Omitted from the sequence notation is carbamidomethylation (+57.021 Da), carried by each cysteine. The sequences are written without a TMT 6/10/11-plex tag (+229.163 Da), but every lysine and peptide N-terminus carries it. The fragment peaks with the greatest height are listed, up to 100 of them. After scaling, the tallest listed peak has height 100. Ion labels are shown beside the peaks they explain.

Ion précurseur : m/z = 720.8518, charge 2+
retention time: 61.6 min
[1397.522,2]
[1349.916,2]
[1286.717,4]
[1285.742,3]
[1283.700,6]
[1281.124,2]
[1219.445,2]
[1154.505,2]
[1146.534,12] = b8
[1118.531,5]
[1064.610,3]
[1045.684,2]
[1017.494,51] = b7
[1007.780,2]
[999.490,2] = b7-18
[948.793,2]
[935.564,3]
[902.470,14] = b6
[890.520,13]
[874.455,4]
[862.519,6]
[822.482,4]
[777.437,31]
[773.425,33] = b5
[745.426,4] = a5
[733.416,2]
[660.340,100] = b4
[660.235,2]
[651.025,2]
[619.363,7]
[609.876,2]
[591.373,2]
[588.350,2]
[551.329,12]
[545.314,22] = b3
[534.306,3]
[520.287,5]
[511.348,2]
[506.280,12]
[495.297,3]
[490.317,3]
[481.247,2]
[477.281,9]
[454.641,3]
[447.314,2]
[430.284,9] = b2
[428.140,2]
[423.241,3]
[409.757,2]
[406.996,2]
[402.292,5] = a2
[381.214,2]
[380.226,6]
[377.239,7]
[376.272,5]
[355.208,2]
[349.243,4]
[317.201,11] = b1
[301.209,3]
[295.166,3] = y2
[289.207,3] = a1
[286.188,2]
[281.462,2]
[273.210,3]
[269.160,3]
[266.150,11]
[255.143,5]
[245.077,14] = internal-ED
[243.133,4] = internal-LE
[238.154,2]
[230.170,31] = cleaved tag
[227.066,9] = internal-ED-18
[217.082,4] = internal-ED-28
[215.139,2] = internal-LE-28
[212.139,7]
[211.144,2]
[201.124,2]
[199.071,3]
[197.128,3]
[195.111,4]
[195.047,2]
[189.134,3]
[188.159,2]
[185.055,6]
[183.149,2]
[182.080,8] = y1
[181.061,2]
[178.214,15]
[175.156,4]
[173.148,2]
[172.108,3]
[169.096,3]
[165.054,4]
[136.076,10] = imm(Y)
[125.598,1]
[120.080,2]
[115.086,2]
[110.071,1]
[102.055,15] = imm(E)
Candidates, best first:
  SIDDLEDELY | 0.99
Modifications: only the fixed ones
Calculated monoisotopic mass: 1439.6871 Da
Matched intensity: 54%
Observed mass: 1439.689 Da
Peptide ends: one end was not made by the enzyme
Residues the ladder does not order: none

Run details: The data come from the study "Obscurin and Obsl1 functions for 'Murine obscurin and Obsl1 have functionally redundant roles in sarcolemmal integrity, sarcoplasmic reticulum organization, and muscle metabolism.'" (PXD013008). Source species: Mus musculus. The protease here was trypsin. The instrument was LTQ Orbitrap Elite, and the fragmentation method was HCD.